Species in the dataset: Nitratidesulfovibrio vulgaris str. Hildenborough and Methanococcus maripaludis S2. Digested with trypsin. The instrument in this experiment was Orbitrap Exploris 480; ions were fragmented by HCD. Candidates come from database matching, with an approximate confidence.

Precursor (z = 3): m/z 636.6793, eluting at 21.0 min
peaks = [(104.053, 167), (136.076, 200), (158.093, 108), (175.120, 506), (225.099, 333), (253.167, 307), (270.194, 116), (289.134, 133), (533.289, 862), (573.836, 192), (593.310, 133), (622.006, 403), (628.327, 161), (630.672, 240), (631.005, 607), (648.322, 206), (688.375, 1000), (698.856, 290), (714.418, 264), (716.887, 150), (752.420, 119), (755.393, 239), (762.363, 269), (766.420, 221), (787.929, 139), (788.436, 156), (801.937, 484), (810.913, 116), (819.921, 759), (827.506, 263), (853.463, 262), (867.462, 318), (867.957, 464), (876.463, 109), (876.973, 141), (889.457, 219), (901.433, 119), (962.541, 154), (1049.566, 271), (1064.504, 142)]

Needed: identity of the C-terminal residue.
R = arginine.

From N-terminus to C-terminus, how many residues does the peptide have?
It contains 16 residues.

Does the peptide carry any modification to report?
None.

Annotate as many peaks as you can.
y1 +R 175.120 | y5 533.289 | y6 +D 648.322 | y7 +N 762.363 | y12^2 698.856 | y13^2 +I 755.393 | y14^2 +E 819.921 | b2 +LR 270.194 | b6 714.418 | b7 +I 827.506 | b9^2 +YR 573.836 | b11^2 +ND 688.375 | b12^2 +G 716.887 | b13^2 +V 766.420 | b14^2 +A 801.937 | b15^2 +M 867.462 | y1-NH3 158.093 | y2-NH3 289.134 | y8-NH3 901.433 | y9-NH3 1064.504 | y14-H2O^2 810.913 | y15-NH3^2 889.457 | b2-NH3 253.167 | prec-H2O^3 630.672 | prec-NH3^3 631.005 | Imm-M 104.053 | Imm-Y 136.076 | b15^2 M+1 867.957

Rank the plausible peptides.
LREITTIYRNDGVAMR - almost certain

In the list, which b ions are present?
b2, b6, b7, b9, b11, b12, b13, b14 and b15.